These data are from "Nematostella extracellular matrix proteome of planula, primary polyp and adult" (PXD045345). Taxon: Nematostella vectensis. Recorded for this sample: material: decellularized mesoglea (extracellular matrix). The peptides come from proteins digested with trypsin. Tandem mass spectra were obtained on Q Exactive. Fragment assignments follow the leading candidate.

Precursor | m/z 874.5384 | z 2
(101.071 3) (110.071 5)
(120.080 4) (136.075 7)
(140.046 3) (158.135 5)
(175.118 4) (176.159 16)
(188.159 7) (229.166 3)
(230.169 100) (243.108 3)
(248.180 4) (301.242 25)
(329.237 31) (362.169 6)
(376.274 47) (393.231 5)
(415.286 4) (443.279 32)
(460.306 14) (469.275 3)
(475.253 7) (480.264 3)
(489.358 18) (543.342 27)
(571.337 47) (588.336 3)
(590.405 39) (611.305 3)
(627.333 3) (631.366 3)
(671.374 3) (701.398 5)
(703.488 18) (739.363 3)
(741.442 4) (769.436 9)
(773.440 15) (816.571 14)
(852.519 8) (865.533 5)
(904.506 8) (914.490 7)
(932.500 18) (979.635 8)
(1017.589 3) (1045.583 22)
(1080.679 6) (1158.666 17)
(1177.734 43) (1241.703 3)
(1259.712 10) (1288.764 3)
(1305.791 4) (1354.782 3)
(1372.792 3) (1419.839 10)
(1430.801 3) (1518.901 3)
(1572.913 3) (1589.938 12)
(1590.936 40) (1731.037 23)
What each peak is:
m/z 376.274: y1 +K[+229.1629]
m/z 489.358: y2 +L
m/z 590.405: y3 +T
m/z 703.488: y4 +I
m/z 816.571: y5 +L
m/z 979.635: y6 +Y
m/z 1080.679: y7 +T
m/z 1177.734: y8 +P
m/z 1305.791: y9 +Q
m/z 1419.839: y10 +N
m/z 329.237: b1 +[+229.1629]-V
m/z 443.279: b2 +N
m/z 571.337: b3 +Q
m/z 769.436: b5 +PT
m/z 932.500: b6 +Y
m/z 1045.583: b7 +L
m/z 1158.666: b8 +I
m/z 1259.712: b9 +T
m/z 1372.792: b10 +L
m/z 1288.764: y9-NH3
m/z 914.490: b6-H2O
m/z 1241.703: b9-H2O
m/z 1354.782: b10-H2O
m/z 301.242: a1
m/z 415.286: a2
m/z 543.342: a3
m/z 741.442: a5
m/z 904.506: a6
m/z 1017.589: a7
m/z 865.533: parent-H2O²⁺
m/z 243.108: int(NQ)
m/z 362.169: int(PTY)
m/z 475.253: int(PTYL)
m/z 588.336: int(PTYLI)
m/z 101.071: imm Q
m/z 136.075: imm Y
m/z 230.169: cleaved tag
Peptide matches:
1. [+229.1629]-VNQPTYLITLK[+229.1629] [0.99]
Molecular formula: C76[13C]8H140N16[15N]2O21 | Share of listed intensity explained: 75% | Cleavages seen: 10 of 10 | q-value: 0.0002 | Source protein: COMM domain-containing protein 3 (NEMVEDRAFT_v1g81873, A7RHW4) | Protein positions: 94-104 | Precursor neutral mass: 1747.062 Da | Residues whose order the peaks leave open: none